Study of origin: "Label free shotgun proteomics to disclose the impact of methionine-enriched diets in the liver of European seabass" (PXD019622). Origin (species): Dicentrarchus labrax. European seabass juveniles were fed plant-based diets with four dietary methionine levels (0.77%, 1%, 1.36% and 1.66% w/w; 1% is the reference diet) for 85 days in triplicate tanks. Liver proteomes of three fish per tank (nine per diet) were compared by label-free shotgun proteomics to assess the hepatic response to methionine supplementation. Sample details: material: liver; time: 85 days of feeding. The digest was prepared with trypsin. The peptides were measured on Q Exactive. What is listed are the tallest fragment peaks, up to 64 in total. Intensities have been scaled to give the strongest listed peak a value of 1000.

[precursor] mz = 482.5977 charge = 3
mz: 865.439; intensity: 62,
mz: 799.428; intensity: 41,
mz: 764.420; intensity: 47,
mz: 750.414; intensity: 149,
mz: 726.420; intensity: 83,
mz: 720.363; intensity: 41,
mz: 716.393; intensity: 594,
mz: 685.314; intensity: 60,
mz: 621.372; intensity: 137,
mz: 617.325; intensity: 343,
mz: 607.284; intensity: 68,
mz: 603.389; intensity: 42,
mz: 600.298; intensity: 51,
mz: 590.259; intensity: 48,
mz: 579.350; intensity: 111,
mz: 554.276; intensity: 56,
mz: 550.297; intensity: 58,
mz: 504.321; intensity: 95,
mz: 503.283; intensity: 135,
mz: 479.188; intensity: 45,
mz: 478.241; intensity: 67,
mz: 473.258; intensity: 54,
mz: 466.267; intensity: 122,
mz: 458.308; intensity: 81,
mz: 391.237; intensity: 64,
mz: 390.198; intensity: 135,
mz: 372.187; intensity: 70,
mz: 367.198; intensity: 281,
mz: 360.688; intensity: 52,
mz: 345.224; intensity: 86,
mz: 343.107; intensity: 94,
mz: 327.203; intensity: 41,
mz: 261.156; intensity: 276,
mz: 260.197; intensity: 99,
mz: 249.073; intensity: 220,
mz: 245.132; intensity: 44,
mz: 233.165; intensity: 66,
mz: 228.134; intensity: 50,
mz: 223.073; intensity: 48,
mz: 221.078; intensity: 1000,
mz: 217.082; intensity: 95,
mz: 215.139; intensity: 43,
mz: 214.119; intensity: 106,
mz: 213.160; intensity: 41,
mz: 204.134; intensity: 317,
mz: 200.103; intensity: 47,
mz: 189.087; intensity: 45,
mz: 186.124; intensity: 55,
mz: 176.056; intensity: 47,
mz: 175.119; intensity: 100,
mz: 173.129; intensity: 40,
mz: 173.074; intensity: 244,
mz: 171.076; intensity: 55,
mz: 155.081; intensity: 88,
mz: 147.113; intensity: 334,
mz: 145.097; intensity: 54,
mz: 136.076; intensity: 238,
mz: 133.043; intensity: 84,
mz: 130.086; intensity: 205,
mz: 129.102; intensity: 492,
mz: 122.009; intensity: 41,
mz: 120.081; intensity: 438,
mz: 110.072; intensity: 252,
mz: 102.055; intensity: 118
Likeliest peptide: KPDHELFLVYGK
Match probability: 0.99
Mods: none
Elemental formula: C69H104N16O18
Calculated mass: 1444.7715 Da
Protein match: Low density lipoprotein receptor-related protein 1Ab (LOC127376798, A0A8C4EJQ8)
Residues: 528-539
Precursor neutral mass: 1444.771 Da
Order not fixed by the main ion series: K1-H4
Peak identities: 102.055 is immonium E, 110.072 is immonium H, 120.081 is immonium F, 129.102 is y(1)-18, 130.086 is y(1)-17, 136.076 is immonium Y, 147.113 is y(1), 186.124 is y(2)-18, 204.134 is y(2), 360.688 is b(6)^2, 367.198 is y(3), 466.267 is y(4), 478.241 is b(4), 479.188 is int. PDHE, 503.283 is int. ELFL, 579.350 is y(5), 590.259 is b(5)-17, 607.284 is b(5), 720.363 is b(6), 726.420 is y(6)